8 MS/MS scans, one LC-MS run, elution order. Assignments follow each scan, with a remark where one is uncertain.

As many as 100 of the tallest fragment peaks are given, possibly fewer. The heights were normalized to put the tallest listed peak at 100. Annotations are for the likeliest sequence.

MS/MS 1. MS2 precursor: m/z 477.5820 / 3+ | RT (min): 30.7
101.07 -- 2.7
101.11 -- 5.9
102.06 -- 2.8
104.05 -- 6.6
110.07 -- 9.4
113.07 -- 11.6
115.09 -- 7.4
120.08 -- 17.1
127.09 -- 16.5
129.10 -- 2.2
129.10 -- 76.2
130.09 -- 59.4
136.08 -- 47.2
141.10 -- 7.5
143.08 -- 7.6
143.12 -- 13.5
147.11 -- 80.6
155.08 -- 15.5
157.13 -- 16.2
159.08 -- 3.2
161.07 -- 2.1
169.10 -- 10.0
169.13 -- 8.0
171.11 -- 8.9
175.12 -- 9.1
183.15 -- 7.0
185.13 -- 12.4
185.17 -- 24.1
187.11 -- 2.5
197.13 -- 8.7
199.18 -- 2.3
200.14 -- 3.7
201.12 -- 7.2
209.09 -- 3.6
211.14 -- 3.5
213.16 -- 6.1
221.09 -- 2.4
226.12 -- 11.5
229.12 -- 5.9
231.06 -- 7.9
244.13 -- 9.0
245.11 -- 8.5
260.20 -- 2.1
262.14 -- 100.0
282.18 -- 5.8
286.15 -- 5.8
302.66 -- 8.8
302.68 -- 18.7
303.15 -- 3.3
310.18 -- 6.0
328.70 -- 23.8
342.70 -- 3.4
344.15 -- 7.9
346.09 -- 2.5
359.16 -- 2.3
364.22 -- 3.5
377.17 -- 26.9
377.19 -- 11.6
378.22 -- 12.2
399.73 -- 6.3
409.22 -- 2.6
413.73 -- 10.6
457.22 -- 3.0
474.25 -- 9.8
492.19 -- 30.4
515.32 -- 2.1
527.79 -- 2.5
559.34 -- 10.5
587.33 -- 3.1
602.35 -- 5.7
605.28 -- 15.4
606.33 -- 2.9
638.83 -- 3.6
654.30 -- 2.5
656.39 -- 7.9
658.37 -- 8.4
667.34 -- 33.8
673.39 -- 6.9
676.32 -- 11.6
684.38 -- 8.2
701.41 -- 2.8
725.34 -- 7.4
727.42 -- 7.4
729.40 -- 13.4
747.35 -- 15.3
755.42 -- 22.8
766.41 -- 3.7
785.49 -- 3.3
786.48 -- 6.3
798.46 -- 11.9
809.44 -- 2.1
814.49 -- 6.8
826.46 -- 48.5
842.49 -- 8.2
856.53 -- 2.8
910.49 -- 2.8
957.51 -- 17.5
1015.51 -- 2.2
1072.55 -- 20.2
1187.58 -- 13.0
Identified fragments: 147.11 [y1 +K] | 262.14 [y2 +D] | 377.17 [y3 +D] | 492.19 [y4 +D] | 605.28 [y5 +I] | 303.15 [y5²⁺] | 676.32 [y6 +A] | 747.35 [y7 +A] | 638.83 [y11²⁺] | 667.34 [y12²⁺ +G] | 155.08 [b2 +PG] | 474.25 [b4 +YR] | 286.15 [b5²⁺ +P] | 684.38 [b6 +I] | 342.70 [b6²⁺] | 755.42 [b7 +A] | 378.22 [b7²⁺] | 826.46 [b8 +A] | 413.73 [b8²⁺] | 527.79 [b10²⁺ +ID] | 129.10 [y1-H2O] | 130.09 [y1-NH3] | 244.13 [y2-H2O] | 245.11 [y2-NH3] | 359.16 [y3-H2O] | 457.22 [b4-NH3] | 809.44 [b8-NH3] | 127.09 [a2] | 656.39 [a6] | 727.42 [a7] | 798.46 [a8] | 115.09 [int(AA-CO)] | 143.08 [int(AA)] | 157.13 [int(IA-CO)] | 183.15 [int(PI-CO)] | 185.13 [int(IA)] | 201.12 [int(ID-CO)] | 211.14 [int(PI)] | 221.09 [int(GY)] | 229.12 [int(ID)] | 231.06 [int(DD)] | 282.18 [int(PIA)] | 344.15 [int(IDD)] | 346.09 [int(DDD)] | 377.19 [int(GYR)] | 101.11 [imm(K)] | 136.08 [imm(Y)]
Candidates, best first:
#1 PGYRPIAAIDDDK [almost certain, 99%]
Formula: C63H99N17O21
Precursor mass error: +2.8 ppm
Explained intensity: 67%
Observed mass: 1429.724 Da
Residues the ladder does not order: Y3-R4

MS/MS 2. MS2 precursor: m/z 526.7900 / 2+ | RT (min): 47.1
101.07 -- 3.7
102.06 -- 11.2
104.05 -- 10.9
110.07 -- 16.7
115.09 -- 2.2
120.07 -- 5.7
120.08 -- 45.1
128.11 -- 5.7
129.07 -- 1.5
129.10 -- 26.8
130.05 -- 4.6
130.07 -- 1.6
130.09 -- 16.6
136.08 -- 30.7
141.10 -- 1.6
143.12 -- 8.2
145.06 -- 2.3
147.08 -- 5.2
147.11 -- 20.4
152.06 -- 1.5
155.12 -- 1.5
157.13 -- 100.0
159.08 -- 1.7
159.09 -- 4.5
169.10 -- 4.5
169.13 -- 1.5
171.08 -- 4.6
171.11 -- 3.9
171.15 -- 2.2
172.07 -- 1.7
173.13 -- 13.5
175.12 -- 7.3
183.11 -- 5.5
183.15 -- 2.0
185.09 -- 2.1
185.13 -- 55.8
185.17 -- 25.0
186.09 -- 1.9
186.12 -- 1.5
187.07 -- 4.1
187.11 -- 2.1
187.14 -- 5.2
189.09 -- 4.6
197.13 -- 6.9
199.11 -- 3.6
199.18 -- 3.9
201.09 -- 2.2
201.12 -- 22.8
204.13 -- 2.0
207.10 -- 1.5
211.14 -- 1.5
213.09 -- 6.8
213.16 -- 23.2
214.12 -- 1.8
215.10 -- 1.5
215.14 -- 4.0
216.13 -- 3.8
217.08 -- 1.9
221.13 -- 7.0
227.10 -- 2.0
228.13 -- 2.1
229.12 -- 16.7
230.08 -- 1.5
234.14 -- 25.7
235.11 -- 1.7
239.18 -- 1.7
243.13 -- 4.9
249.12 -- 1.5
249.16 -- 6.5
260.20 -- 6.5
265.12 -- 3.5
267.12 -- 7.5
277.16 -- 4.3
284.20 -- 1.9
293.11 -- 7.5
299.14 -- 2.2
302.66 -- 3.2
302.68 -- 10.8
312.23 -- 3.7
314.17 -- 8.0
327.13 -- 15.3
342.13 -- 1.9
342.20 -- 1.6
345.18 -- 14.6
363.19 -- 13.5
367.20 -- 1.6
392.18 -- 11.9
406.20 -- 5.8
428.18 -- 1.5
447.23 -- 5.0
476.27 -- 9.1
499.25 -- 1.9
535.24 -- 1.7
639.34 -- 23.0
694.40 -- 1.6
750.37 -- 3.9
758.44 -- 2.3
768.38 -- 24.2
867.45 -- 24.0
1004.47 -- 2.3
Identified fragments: 147.11 [y1 +K] | 234.14 [y2 +S] | 363.19 [y3 +E] | 476.27 [y4 +I] | 639.34 [y5 +Y] | 768.38 [y6 +E] | 867.45 [y7 +V] | 185.13 [b2 +AL] | 284.20 [b3 +V] | 129.10 [y1-H2O] | 130.09 [y1-NH3] | 216.13 [y2-H2O] | 345.18 [y3-H2O] | 750.37 [y6-H2O] | 157.13 [a2] | 185.17 [int(LV-CO)] | 189.09 [int(ES-CO)] | 201.12 [int(VE-CO)] | 213.16 [int(LV)] | 215.14 [int(IE-CO)] | 217.08 [int(ES)] | 229.12 [int(VE)] | 243.13 [int(IE)] | 249.16 [int(YI-CO)] | 265.12 [int(EY-CO)] | 277.16 [int(YI)] | 293.11 [int(EY)] | 342.20 [int(LVE)] | 392.18 [int(VEY)] | 406.20 [int(EYI)] | 535.24 [int(EYIE)] | 102.06 [imm(E)] | 136.08 [imm(Y)]
Candidates, best first:
#1 ALVEYIESK as its M+1 isotope [almost certain, 99%]
Formula: C48H78N10O16
Explained intensity: 64%
Observed mass: 1051.565 Da (M+1 peak)
Residues the ladder does not order: A1-L2

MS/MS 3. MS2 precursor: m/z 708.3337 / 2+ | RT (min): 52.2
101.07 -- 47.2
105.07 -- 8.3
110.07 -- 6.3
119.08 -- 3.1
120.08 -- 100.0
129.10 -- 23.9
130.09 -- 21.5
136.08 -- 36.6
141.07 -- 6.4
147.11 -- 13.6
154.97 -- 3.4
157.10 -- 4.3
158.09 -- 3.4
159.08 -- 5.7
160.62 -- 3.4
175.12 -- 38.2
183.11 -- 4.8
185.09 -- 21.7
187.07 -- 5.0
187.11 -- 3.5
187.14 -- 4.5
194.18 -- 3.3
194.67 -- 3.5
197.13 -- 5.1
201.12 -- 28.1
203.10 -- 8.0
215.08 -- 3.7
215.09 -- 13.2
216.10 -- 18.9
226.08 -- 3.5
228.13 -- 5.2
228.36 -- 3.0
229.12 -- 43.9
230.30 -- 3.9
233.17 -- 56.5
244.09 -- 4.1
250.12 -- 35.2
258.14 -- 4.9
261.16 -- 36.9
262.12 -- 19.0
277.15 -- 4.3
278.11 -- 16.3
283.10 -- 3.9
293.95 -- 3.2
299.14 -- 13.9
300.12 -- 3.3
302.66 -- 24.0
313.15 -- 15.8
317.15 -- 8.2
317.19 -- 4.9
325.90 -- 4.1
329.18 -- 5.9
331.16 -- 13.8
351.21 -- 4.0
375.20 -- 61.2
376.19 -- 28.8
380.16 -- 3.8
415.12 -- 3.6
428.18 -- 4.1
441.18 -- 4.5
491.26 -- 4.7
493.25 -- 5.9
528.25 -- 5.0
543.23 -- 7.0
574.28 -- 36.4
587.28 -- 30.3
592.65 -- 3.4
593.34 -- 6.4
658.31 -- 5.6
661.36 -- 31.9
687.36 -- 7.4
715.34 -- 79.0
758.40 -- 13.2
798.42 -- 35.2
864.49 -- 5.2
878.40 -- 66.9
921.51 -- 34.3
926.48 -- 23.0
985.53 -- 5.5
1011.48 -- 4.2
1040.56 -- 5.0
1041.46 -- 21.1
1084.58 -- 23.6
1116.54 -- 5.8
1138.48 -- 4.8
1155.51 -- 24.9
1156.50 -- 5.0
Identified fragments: none made
Candidates, best first: no peptide assigned
Observed mass: 1414.653 Da

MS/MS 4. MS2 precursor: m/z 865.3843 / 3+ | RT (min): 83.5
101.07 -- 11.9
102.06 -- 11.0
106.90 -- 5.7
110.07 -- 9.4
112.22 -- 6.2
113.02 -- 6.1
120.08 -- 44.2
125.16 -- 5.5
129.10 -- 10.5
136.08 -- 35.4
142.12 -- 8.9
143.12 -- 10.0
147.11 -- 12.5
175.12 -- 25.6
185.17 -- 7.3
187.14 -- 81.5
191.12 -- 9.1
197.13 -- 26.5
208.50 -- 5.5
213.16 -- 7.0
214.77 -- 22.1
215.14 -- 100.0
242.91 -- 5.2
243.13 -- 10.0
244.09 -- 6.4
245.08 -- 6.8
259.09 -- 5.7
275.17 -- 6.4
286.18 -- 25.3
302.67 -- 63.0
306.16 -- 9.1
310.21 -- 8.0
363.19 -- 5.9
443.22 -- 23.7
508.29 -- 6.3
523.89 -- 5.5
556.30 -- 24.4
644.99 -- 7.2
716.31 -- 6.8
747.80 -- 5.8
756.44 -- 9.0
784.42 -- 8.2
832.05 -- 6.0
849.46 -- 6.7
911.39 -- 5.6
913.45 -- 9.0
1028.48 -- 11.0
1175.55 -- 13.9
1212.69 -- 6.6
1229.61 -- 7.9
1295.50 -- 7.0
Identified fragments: 175.12 [y1 +R] | 306.16 [y2 +M] | 443.22 [y3 +H] | 556.30 [y4 +L] | 784.42 [y6 +EV] | 913.45 [y7 +E] | 1028.48 [y8 +D] | 1175.55 [y9 +F] | 911.39 [y15²⁺] | 215.14 [b2 +IT] | 197.13 [b2-H2O] | 310.21 [b3-H2O] | 187.14 [a2] | 185.17 [int(VL-CO)] | 213.16 [int(VL)] | 243.13 [int(LE)] | 245.08 [int(N[Deamidated]E)] | 259.09 [int(EE)] | 102.06 [imm(E)] | 110.07 [imm(H)] | 120.08 [imm(F)]
Candidates, best first:
#1 ITLESNDTDGN[Deamidated]EEFDEEVLHMR [about even, 50%]
#2 ITLESNDTDGNEEFDEEVLHMR as its M+1 isotope [less likely, 30%]
#3 ITLESN[Deamidated]DTDGNEEFDEEVLHMR [less likely, 5%]
Observed mass: 2593.131 Da

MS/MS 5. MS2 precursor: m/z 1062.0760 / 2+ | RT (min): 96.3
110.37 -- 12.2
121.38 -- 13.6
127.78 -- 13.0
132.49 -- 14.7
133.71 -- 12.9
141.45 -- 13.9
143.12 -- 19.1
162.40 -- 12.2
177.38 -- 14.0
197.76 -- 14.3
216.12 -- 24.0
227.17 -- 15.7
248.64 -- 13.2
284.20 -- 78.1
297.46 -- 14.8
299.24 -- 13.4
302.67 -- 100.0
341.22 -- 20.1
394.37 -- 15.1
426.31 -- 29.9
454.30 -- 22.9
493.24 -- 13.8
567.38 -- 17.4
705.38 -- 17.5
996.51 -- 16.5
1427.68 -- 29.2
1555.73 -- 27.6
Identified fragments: 705.38 [y7] | 1427.68 [y13] | 1555.73 [y15 +GA] | 227.17 [b2 +IL] | 284.20 [b3 +G] | 454.30 [b5 +IG] | 996.51 [y20-NH3²⁺] | 426.31 [a5] | 341.22 [int(LGIG)]
Candidates, best first:
#1 ILGIGIGAPNANYYTGTIEGK as its M+1 isotope [highly likely, 90%]
Formula: C96H152N24O30
Explained intensity: 42%
Observed mass: 2122.137 Da (M+1 peak)
Residues the ladder does not order: I4-G5, G7-A8, P9-Y14, T15-K21

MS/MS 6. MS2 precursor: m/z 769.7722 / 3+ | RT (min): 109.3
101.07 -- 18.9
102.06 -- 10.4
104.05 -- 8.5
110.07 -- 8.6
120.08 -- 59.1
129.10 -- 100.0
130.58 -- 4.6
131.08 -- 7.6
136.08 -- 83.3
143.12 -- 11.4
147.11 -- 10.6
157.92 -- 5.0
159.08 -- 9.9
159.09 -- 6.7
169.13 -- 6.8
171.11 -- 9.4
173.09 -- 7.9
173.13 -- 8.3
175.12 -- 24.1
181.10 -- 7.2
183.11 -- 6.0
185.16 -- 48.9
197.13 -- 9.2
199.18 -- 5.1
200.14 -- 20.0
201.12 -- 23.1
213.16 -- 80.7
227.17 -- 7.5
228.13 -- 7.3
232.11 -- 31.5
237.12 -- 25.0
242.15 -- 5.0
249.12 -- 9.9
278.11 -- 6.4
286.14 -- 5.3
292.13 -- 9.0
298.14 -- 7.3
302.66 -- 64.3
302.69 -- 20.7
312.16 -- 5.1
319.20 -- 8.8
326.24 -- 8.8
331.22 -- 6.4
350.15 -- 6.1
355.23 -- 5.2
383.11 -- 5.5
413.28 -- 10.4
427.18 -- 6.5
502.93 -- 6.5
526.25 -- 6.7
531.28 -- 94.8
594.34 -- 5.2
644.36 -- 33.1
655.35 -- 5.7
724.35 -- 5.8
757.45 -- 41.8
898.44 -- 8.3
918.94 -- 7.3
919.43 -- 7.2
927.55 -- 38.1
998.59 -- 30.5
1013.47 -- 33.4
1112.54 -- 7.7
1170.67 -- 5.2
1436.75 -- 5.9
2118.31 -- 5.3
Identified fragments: 147.11 [y1 +K] | 319.20 [y3 +TA] | 531.28 [y5 +PD] | 644.36 [y6 +I] | 757.45 [y7 +I] | 927.55 [y9 +GI] | 998.59 [y10 +A] | 1170.67 [y12 +TA] | 213.16 [b2 +VL] | 326.24 [b3 +I] | 413.28 [b4 +S] | 1436.75 [b15] | 129.10 [y1-H2O] | 200.14 [y2-H2O] | 201.12 [y2-NH3] | 185.16 [a2] | 242.15 [int(AGI)] | 286.14 [int(SPT)] | 298.14 [int(PAE)] | 355.23 [int(AGII)] | 427.18 [int(PAEE)] | 526.25 [int(PAEEV)] | 102.06 [imm(E)]
Candidates, best first:
#1 VLISPTPAEEVTAAGIIIPDTAK as its M+1 isotope [almost certain, 99%]
Formula: C104H176N24O34
Explained intensity: 50%
Observed mass: 2306.295 Da (M+1 peak)
Residues the ladder does not order: V1-L2, P5-V11, T12-A13, P19-D20, T21-A22

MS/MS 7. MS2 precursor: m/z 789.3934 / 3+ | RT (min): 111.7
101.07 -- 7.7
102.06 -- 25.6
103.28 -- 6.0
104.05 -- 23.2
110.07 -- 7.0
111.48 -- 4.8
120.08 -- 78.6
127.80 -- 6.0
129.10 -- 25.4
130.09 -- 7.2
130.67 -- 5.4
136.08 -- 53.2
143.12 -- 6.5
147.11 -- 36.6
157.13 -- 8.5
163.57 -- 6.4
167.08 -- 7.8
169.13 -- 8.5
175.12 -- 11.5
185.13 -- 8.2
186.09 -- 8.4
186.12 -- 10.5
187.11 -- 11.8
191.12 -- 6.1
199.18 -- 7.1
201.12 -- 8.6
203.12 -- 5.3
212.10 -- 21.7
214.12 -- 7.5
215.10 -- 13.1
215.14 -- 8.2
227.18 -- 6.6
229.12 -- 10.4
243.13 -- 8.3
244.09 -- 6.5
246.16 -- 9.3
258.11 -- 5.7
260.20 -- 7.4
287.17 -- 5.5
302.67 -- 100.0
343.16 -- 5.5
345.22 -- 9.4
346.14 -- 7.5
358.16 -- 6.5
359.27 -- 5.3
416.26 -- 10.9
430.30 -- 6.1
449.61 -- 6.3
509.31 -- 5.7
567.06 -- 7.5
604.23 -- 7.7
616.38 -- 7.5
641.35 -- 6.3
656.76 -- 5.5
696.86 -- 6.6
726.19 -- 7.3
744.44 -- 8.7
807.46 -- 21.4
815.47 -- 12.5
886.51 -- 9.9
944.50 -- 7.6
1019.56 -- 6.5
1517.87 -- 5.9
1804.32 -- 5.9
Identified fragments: 175.12 [y1 +R] | 246.16 [y2 +A] | 345.22 [y3 +V] | 416.26 [y4 +A] | 616.38 [y6 +SI] | 744.44 [y7 +Q] | 815.47 [y8 +A] | 886.51 [y9 +A] | 243.13 [b2 +IE] | 358.16 [b3 +D] | 604.23 [b5 +MD] | 215.14 [a2] | 101.07 [imm(Q)] | 102.06 [imm(E)] | 104.05 [imm(M)] | 120.08 [imm(F)]
Candidates, best first:
#1 IEDMDLVEANEAFAAQSIAVAR as its M+3 isotope [more likely than not, 80%]
#2 IEDMDLVEAN[Deamidated]EAFAAQSIAVAR as its M+2 isotope [less likely, 15%]
Observed mass: 2365.158 Da (M+3 peak)

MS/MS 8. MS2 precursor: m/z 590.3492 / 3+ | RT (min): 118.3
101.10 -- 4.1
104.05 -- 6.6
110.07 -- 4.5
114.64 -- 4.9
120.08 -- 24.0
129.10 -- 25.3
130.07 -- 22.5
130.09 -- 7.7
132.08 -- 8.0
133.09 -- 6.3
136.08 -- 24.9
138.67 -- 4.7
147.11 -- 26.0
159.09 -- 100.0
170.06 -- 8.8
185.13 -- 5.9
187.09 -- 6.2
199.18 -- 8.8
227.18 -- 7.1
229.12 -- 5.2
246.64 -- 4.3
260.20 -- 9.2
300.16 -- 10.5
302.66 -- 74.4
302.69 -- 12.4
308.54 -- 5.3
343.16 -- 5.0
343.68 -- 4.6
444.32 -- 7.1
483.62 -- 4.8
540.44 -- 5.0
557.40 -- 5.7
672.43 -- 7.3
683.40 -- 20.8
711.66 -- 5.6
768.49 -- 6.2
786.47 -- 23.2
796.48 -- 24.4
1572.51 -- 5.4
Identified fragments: 147.11 [y1 +K] | 260.20 [y2 +I] | 444.32 [y4 +AI] | 557.40 [y5 +I] | 672.43 [y6 +D] | 786.47 [y7 +N] | 229.12 [b3²⁺ +WNR] | 683.40 [b5 +LL] | 796.48 [b6 +L] | 129.10 [y1-H2O] | 130.09 [y1-NH3] | 768.49 [a6] | 185.13 [int(IA)] | 199.18 [int(LL-CO)] | 227.18 [int(LL)] | 300.16 [int(DIA)] | 343.16 [int(NDI)] | 159.09 [imm(W)]
Candidates, best first:
#1 WNRLLLWNDIAIIK as its M+1 isotope [almost certain, 99%]
Formula: C85H134N22O19
Explained intensity: 55%
Observed mass: 1768.026 Da (M+1 peak)
Residues the ladder does not order: W1-R3, A11-I12

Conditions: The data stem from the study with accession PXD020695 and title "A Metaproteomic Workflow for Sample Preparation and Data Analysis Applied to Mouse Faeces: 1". Sample conditions: organism: mouse gut metagenome; material: faeces. Proteins were proteolysed with trypsin. Fragment spectra were generated by HCD and measured on Q Exactive HF.